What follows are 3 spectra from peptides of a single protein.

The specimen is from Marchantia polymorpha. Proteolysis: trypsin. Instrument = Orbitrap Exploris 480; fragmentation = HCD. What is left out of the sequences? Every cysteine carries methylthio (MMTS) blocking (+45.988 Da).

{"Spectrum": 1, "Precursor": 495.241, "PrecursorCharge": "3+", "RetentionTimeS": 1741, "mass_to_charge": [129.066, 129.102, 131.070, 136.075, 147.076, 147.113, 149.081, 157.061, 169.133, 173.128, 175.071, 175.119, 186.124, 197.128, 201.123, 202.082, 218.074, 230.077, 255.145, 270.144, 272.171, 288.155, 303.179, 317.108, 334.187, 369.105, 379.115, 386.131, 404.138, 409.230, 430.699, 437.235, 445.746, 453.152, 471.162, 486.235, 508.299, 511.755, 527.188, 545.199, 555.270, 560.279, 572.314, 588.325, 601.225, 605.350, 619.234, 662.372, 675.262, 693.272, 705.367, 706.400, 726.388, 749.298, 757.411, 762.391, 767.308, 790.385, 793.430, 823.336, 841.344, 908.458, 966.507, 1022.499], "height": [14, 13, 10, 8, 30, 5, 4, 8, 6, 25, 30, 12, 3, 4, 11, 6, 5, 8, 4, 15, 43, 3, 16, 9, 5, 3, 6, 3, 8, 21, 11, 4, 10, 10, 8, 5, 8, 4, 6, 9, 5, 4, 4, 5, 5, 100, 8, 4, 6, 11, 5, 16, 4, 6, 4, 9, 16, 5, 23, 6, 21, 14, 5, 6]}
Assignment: SSLSSNDSTPVHPR
Confidence in the match: high, 99%
What each peak is:
ion	m/z
a(2)+	147.076
b(2)-H2O+	157.061
PV-CO internal	169.133
SL-CO internal	173.128
b(2)+	175.071
y(1)+	175.119
PV internal	197.128
SL internal	201.123
SN internal	202.082
ND internal	230.077
y(2)-NH3+	255.145
b(3)-H2O+	270.144
y(2)+	272.171
b(3)+	288.155
y(5)++	303.179
SND internal	317.108
PVH internal	334.187
SSND internal	404.138
y(3)+	409.230
y(4)+	508.299
y(9)++	511.755
y(10)++	555.270
y(5)-NH3+	588.325
y(5)+	605.350
y(6)+	706.400
y(7)+	793.430
y(8)+	908.458
y(9)+	1022.499

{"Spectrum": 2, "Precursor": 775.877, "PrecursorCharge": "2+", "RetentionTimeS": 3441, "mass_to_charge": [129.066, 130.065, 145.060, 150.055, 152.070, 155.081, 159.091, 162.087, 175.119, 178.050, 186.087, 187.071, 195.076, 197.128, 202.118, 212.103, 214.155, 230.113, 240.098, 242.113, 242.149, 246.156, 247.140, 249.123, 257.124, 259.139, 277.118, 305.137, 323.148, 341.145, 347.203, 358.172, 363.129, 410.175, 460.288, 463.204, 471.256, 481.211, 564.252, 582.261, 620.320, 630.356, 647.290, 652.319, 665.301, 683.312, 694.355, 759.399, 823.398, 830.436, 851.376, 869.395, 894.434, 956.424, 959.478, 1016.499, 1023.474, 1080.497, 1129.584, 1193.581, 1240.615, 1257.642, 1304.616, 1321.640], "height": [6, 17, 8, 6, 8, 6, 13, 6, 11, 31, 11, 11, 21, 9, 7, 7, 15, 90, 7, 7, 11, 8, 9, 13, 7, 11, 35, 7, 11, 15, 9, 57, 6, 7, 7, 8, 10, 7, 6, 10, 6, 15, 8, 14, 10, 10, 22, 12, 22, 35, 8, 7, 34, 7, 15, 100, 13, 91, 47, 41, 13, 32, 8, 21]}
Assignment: TQQLGEAESM[+15.9949]LTAR
Confidence in the match: high, 99%
What each peak is:
ion	m/z
y(1)+	175.119
GE internal	187.071
a(2)+	202.118
b(2)-H2O+	212.103
QL-CO internal	214.155
b(2)+	230.113
QL internal	242.149
y(2)+	246.156
QQ internal	257.124
b(3)-NH3+	341.145
y(3)+	347.203
b(3)+	358.172
y(4)+	460.288
b(4)+	471.256
y(6)-CH4SO+	630.356
y(12)-H2O++	652.319
y(6)+	694.355
y(7)-CH4SO+	759.399
y(7)+	823.398
y(8)-CH4SO+	830.436
y(8)+	894.434
y(9)-CH4SO+	959.478
y(10)-CH4SO+	1016.499
y(9)+	1023.474
y(10)+	1080.497
y(11)-CH4SO+	1129.584
y(11)+	1193.581
y(12)-CH4SO+	1257.642
y(12)-NH3+	1304.616
y(12)+	1321.640

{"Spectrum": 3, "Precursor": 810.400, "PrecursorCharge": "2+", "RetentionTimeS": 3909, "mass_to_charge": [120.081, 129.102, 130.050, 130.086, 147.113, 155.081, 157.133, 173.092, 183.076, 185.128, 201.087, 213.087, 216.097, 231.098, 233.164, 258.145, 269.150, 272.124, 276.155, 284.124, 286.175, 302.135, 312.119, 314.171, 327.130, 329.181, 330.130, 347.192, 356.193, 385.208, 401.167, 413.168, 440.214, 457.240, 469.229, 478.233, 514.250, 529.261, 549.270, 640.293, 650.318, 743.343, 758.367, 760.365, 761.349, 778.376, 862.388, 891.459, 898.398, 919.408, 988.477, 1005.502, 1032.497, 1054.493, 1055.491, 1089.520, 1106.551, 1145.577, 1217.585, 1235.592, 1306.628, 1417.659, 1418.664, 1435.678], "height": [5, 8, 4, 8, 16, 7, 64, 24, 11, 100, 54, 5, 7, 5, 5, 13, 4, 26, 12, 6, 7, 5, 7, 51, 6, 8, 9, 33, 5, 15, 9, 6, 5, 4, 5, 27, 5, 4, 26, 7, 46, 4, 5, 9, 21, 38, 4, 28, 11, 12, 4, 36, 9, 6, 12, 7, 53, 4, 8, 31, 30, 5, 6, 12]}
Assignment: LAEAETNLQTAMAEK
Confidence in the match: high, 99%
What each peak is:
ion	m/z
y(1)-H2O+	129.102
y(1)-NH3+	130.086
y(1)+	147.113
TA-H2O internal	155.081
a(2)+	157.133
TA internal	173.092
AE-H2O internal	183.076
b(2)+	185.128
AE internal	201.087
ET-H2O internal	213.087
TN internal	216.097
ET internal	231.098
y(2)-H2O+	258.145
AEA internal	272.124
y(2)+	276.155
AET-H2O internal	284.124
a(3)+	286.175
AET internal	302.135
EAE-H2O internal	312.119
b(3)+	314.171
y(3)-H2O+	329.181
EAE internal	330.130
y(3)+	347.192
NLQ internal	356.193
b(4)+	385.208
AEAE internal	401.167
TNLQ internal	457.240
y(4)+	478.233
b(5)+	514.250
y(5)+	549.270
y(6)+	650.318
y(7)-H2O+	760.365
y(7)-NH3+	761.349
y(7)+	778.376
y(8)+	891.459
y(9)-NH3+	988.477
y(9)+	1005.502
y(10)-NH3+	1089.520
y(10)+	1106.551
y(11)-H2O+	1217.585
y(11)+	1235.592
y(12)+	1306.628
y(13)-H2O+	1417.659
y(13)-H2O+ 13C	1418.664
y(13)+	1435.678

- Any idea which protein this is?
  Kinesin-like calmodulin-binding protein (AXG93_4225s1170, A0A176WSK4).

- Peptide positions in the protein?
  SSLSSNDSTPVHPR (145-158), LAEAETNLQTAMAEK (851-865), TQQLGEAESMLTAR (992-1005).

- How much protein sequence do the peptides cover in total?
  The covered part amounts to 43 of 1457 residues (3%).